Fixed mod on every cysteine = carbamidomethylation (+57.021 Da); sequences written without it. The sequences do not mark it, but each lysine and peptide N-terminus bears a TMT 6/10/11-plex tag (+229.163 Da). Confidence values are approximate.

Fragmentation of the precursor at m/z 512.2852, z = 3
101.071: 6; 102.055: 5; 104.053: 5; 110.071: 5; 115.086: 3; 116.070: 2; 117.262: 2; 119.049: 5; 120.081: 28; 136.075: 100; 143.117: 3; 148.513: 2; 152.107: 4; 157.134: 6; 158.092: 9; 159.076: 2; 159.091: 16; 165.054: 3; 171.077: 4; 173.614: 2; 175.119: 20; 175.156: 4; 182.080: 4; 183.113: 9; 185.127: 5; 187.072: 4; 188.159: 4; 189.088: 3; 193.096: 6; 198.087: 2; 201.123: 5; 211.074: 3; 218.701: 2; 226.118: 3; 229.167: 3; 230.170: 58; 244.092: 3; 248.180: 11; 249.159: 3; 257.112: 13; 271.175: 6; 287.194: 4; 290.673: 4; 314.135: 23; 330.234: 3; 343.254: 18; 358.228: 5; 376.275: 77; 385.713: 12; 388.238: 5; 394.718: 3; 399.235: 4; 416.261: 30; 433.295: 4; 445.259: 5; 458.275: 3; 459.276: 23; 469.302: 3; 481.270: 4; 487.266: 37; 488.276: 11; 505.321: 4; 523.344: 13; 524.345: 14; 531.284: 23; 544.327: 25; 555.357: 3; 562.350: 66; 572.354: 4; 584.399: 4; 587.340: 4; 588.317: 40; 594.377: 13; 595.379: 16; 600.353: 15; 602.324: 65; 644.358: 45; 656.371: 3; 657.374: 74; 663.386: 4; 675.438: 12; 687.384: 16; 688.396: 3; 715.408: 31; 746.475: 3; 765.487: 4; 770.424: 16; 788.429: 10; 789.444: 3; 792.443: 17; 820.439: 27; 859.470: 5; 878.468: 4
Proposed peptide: GAELGYLADQLR, probability 0.99
PTMs: only the fixed ones | Chemical formula: C65[13C]4H112N17[15N]O21 | Mass error: -1.1 ppm | Intensity explained: 45% | Backbone bonds with an ion: 10 of 11 | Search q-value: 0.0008 | Neutral mass: 1533.834 Da | Residues whose order the peaks leave open: Q10-L11
Peak labels:
mz,ion
101.071,Q immonium
102.055,E immonium
136.075,Y immonium
158.092,y1-NH3
175.119,y1
230.170,tag ion
271.175,y2-NH3
287.194,b1
330.234,a2
358.228,b2
399.235,y3-NH3
416.261,y3
459.276,a3
487.266,b3
531.284,y4
600.353,b4
602.324,y5
657.374,b5
715.408,y6
792.443,a6
820.439,b6
878.468,y7
Further peaks fit a co-eluting peptide: SAAEVTALWK (3+), giving y1 376.275, b2 388.238, y2 562.350, b4 588.317, y3 675.438, b5 687.384, y4 746.475, b6 788.429, b7 859.470

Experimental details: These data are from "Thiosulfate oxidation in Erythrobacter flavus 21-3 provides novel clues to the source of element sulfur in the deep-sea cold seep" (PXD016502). The sample derives from Qipengyuania flava. Cells lysed in 8 M urea with sonication, reduced, alkylated and digested with trypsin; TMT labelled; high-pH reversed-phase fractionation into 18 fractions; nanoLC-MS/MS on a Q Exactive Plus with an EASY-nLC 1000. Experimental condition: strain: 21-3; genome: CP032228; material: cells; genotype: wild type; medium: 2216E marine broth in artificial seawater. Proteins were digested with trypsin. Data were collected with HCD fragmentation on Q Exactive Plus.